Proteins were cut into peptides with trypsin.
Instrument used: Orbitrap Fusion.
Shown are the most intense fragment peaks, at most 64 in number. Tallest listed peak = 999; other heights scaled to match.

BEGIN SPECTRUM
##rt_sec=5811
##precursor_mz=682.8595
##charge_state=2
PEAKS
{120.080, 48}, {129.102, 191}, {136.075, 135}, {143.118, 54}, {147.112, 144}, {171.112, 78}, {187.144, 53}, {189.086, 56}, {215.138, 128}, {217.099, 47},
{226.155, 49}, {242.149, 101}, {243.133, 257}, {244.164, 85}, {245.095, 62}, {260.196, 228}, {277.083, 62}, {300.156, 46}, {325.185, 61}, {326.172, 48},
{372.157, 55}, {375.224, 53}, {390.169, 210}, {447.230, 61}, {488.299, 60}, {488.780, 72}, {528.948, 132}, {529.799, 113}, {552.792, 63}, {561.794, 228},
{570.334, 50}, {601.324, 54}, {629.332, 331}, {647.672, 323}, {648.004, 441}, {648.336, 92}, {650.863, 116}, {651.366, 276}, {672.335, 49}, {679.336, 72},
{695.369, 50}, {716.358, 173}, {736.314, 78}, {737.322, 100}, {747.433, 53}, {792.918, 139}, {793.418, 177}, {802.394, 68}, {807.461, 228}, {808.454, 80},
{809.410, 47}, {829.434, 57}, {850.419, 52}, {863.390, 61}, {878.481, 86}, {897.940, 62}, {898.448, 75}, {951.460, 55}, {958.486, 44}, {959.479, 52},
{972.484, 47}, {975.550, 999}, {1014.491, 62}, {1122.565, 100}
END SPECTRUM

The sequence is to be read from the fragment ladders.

The precursor, m/z 682.8595 with charge state 2+, has neutral mass 1363.704 Da.

Series: y; read from: C-terminus; start: water plus a proton (19.018):
y1 147.112: +128.094 = K
y2 260.196: +113.084 = L/I
y3 375.224: +115.028 = D
y4 488.299: +113.075 = L/I
y5 651.366: +163.067 = Y
y ion 807.461: +156.095 = a gap that may be R, or G + V (this step gives no order)
y ion 878.481: +71.020 = A
y ion 975.550: +97.069 = P
The gap from the last y ion to the whole peptide (MH+) is 389.16, which corresponds to residues left unassigned

b ions: N-terminus first, starting mass one proton (1.007):
b2 243.133: +242.126 = a gap that may be E + L/I, or K + N (this step gives no order)
b3 390.169: +147.036 = M(+15.99)

These singly charged ions give only part of the sequence: {242.126}M(ox)PA{156.095}YLDLK. I and L are not distinguished.

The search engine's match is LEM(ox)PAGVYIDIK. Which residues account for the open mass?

242.126 = LE (calculated 242.127)
156.095 = GV (calculated 156.090)
Calculated mass 1363.706 Da; observed 1363.704 Da.

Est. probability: 99%
Peak labels:
147.112 → y1
260.196 → y2
375.224 → y3
488.299 → y4
651.366 → y5
807.461 → y7
878.481 → y8
975.550 → y9
1122.565 → y10
561.794 → y10^2
243.133 → b2
390.169 → b3
129.102 → y1-H2O
529.799 → y10-CH4SO^2
552.792 → y10-H2O^2
326.172 → b3-CH4SO
372.157 → b3-H2O
972.484 → b9-H2O
215.138 → a2
650.863 → precursor-CH4SO^2
217.099 → internal M(ox)P-CO
245.095 → internal M(ox)P
277.083 → internal EM(ox)
325.185 → internal PAGV
136.075 → imm(Y)